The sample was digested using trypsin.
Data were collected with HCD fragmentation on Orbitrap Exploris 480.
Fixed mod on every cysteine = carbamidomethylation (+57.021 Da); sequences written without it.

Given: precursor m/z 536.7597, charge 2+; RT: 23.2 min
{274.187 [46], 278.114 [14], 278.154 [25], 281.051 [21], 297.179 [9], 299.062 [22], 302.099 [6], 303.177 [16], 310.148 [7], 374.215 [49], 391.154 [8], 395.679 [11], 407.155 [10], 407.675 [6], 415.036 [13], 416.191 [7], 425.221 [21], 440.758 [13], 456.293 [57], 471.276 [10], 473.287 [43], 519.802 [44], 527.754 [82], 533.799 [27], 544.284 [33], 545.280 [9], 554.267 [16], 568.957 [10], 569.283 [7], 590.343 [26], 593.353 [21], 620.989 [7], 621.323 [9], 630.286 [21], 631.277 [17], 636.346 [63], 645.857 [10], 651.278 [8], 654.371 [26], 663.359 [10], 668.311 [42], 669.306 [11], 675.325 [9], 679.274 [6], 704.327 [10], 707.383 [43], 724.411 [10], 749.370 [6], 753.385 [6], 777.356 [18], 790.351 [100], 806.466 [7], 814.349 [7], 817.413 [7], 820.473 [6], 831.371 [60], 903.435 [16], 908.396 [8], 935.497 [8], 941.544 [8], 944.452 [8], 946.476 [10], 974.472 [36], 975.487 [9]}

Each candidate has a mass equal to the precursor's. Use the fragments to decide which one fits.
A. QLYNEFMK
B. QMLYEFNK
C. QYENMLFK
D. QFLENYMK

The answer is QLYNEFMK, option A.

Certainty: firm, 99%
Annotation:
- parent-H2O 2+, 527.754
- y6, 831.371
- y5, 668.311
- y2, 278.154
- b5-H2O, 630.286
- y3, 425.221
- b6-H2O, 777.356
- b5-NH3, 631.277
- y4, 554.267
- internal-YNE, 407.155
- y5-NH3, 651.278
- b7-H2O, 908.396
- y7, 944.452
- y6 2+, 416.191
- y6-NH3, 814.349
- y6-NH3 2+, 407.675
Likely interfering peptide: RTGSAAMDLAYVAAGR [z=3] - y3 303.177, y4 374.215, y5 473.287, b6 544.284, y6 636.346, b7 675.325, y7 707.383, b8 790.351, y8 820.473, b9 903.435, y9 935.497, b10 974.472